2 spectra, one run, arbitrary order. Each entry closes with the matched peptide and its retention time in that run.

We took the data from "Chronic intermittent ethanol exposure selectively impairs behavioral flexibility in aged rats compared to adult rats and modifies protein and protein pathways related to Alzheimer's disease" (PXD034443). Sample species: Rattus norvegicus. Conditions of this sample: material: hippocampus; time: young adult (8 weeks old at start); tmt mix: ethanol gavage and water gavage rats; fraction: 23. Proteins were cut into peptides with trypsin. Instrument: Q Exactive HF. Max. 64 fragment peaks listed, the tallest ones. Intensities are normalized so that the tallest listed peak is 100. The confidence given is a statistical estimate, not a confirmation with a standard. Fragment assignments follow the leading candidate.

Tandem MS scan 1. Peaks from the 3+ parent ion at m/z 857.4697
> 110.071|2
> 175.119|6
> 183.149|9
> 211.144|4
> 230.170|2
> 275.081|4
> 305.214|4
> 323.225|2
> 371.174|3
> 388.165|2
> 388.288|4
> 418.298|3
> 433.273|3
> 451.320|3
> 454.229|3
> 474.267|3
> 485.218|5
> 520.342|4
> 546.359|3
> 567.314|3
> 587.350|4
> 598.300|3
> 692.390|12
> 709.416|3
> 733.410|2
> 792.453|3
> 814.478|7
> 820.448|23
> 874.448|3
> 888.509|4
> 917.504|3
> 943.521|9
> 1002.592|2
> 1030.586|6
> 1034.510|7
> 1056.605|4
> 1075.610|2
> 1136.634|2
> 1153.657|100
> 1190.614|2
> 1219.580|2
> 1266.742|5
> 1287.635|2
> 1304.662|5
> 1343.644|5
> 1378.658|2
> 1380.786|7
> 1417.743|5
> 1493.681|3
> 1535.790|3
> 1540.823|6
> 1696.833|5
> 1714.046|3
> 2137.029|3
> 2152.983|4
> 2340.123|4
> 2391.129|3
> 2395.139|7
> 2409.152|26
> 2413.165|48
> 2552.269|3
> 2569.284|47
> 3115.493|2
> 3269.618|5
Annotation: 175.119 (y(1) +R) | 474.267 (y(4) +AVE) | 587.350 (y(5) +L) | 814.478 (y(7) +NI) | 943.521 (y(8) +E) | 1056.605 (y(9) +I) | 1153.657 (y(10) +P) | 1266.742 (y(11) +I) | 1380.786 (y(12) +N) | 1540.823 (y(13) +C(cam)) | 520.342 (b(2) +SK(tmtpro)) | 692.390 (b(4) +GD) | 820.448 (b(5) +Q) | 917.504 (b(6) +P) | 1030.586 (b(7) +L) | 1190.614 (b(8) +C(cam)) | 1304.662 (b(9) +N) | 1417.743 (b(10) +I) | 1136.634 (y(10)-NH3) | 1287.635 (b(9)-NH3) | 792.453 (a(5)) | 1002.592 (a(7)) | 183.149 (internal-PL-CO) | 211.144 (internal-PL) | 275.081 (internal-C(cam)N) | 371.174 (internal-PLC(cam)) | 388.165 (internal-LC(cam)N) | 454.229 (internal-DQPL) | 485.218 (internal-PLC(cam)N) | 567.314 (internal-PIENI) | 598.300 (internal-PLC(cam)NI) | 305.214 (whole tag)
Best match: SK(tmtpro)GDQPLC(cam)NIPIENILAVER (99%)
Retention time: 82.0 min

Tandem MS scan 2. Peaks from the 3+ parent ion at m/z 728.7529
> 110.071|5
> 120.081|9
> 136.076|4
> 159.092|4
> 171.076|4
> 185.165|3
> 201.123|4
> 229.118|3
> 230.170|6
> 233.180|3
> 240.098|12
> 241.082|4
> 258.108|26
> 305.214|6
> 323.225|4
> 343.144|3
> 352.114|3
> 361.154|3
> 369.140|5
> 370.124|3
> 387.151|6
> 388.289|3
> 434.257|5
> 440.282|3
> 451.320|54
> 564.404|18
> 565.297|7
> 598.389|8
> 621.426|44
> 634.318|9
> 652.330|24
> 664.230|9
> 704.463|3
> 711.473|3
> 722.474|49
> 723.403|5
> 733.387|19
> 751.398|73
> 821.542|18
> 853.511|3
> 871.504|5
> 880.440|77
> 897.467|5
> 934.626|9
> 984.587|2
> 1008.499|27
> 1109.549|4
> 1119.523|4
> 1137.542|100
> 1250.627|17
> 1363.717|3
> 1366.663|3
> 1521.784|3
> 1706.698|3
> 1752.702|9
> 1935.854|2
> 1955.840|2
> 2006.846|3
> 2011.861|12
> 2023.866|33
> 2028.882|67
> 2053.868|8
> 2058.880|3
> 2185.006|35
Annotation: 451.320 (y(1) +K(tmtpro)) | 564.404 (y(2) +I) | 621.426 (y(3) +G) | 722.474 (y(4) +T) | 821.542 (y(5) +V) | 934.626 (y(6) +L) | 434.257 (b(1) +(tmtpro)-E) | 565.297 (b(2) +M) | 652.330 (b(3) +S) | 751.398 (b(4) +V) | 880.440 (b(5) +E) | 1008.499 (b(6) +Q) | 1137.542 (b(7) +E) | 1250.627 (b(8) +I) | 1363.717 (b(9) +L) | 704.463 (y(4)-H2O) | 634.318 (b(3)-H2O) | 733.387 (b(4)-H2O) | 1119.523 (b(7)-H2O) | 723.403 (a(4)) | 1109.549 (a(7)) | 201.123 (internal-VT) | 229.118 (internal-VE) | 240.098 (internal-EQ-H2O) | 258.108 (internal-EQ) | 369.140 (internal-EQE-H2O) | 387.151 (internal-EQE) | 305.214 (whole tag)
Best match: (tmtpro)-EMSVEQEILVTGIK(tmtpro) (99%)
Retention time: 86.2 min